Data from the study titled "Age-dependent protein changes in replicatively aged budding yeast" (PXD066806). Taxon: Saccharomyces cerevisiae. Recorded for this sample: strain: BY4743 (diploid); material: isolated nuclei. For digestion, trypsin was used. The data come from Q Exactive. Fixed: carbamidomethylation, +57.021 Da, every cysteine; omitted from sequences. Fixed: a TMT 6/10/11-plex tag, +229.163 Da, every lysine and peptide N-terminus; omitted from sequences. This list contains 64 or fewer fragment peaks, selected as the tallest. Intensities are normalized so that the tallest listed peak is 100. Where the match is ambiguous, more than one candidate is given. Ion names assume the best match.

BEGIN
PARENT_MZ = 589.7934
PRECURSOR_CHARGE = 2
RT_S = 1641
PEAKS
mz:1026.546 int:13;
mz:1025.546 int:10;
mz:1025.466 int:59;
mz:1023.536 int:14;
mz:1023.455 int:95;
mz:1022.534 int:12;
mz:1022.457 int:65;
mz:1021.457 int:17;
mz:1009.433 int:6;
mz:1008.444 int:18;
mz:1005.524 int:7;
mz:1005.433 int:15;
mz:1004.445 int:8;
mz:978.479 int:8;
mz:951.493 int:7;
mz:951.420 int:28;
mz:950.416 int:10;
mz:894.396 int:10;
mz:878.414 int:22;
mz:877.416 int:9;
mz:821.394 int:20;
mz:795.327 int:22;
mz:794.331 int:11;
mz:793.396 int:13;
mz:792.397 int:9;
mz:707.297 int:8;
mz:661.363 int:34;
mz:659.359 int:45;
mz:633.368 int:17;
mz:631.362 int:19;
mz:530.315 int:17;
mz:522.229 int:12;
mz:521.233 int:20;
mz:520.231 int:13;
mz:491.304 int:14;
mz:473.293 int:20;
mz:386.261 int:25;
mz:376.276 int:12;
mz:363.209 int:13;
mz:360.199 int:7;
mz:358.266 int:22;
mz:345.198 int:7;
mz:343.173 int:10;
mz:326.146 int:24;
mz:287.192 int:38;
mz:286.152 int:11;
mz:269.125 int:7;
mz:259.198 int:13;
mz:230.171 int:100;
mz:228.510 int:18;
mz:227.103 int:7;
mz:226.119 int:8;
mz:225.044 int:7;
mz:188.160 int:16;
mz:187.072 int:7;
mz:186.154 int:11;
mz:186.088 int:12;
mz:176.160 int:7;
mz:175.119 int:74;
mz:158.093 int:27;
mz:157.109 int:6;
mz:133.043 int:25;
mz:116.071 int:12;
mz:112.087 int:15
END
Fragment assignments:
y1 +R	175.119
y3 +GQ	360.199
y4 +C	520.231
b1 +G	287.192
b2 +V	386.261
b3 +S	473.293
b4 +G	530.315
b5 +E	659.359
y1-H2O	157.109
y1-NH3	158.093
y2-NH3	286.152
y3-NH3	343.173
a1	259.198
a2	358.266
a5	631.362
imm R-NH3	112.087
imm C(cam)	133.043
tag ion	230.171
Proposed peptides:
1. GVSGECGQR [99%]
Mods: only the fixed ones
Molecular formula: C43[13C]4H80N15[15N]O17S
Monoisotopic mass: 1177.5713 Da
Matched intensity: 39%
Cleavages seen: 7 of 8
Taxon: Saccharomyces cerevisiae
Observed mass: 1177.572 Da